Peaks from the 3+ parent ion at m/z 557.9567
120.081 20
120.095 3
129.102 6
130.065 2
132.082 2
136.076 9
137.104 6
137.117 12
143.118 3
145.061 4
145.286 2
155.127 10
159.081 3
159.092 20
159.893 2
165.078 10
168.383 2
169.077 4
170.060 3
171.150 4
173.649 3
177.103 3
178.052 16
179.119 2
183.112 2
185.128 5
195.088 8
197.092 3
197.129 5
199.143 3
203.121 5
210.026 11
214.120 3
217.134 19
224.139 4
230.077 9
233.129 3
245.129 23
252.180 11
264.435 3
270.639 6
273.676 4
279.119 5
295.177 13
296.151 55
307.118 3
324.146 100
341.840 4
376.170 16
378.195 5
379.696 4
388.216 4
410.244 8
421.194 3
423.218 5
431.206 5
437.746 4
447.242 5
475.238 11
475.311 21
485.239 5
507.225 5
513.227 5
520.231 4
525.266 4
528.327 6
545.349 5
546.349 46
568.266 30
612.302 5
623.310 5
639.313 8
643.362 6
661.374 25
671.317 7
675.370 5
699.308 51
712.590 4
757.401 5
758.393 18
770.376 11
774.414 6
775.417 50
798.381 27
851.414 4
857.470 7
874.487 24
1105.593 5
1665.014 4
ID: HWPFMVVNDAGR(+10.01)PK(+8.01), secure, 99%
Elemental formula: C64[13C]12H112N16[15N]6O18S
Bonds covered: 11 of 13
Peak annotations: imm(F) = 120.081, y(1)-H2O = 137.117, y(1) = 155.127, imm(W) = 159.092, int. VV-CO = 171.150, int. VV = 199.143, int. VN = 214.120, int. PF-CO = 217.134, int. GR(+10.01) = 224.139, int. ND = 230.077, int. PF = 245.129, y(2) = 252.180, y(5)++ = 273.676, int. FM = 279.119, int. AGR(+10.01) = 295.177, a(2) = 296.151, b(2) = 324.146, int. PFM = 376.170, y(7)-NH3++ = 379.696, y(7)++ = 388.216, b(3) = 421.194, int. WPF = 431.206, y(8)++ = 437.746, int. PFMV = 475.238, y(4) = 475.311, y(5) = 546.349, b(4) = 568.266, y(6)-H2O = 643.362, y(6) = 661.374, a(5) = 671.317, b(5) = 699.308, y(7)-H2O = 757.401, y(7)-NH3 = 758.393, a(6) = 770.376, y(7) = 775.417, b(6) = 798.381, y(8) = 874.487

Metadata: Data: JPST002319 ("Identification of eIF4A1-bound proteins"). The sample comes from Homo sapiens. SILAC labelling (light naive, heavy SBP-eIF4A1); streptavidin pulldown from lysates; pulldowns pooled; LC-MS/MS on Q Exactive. Experimental condition: strain: HEK293; material: cells; extract: streptavidin pulldown; silac mix: light naive cells vs heavy SBP-tagged eIF4A1-expressing cells. The proteins underwent trypsin digestion. Mass spectrometer: Q Exactive.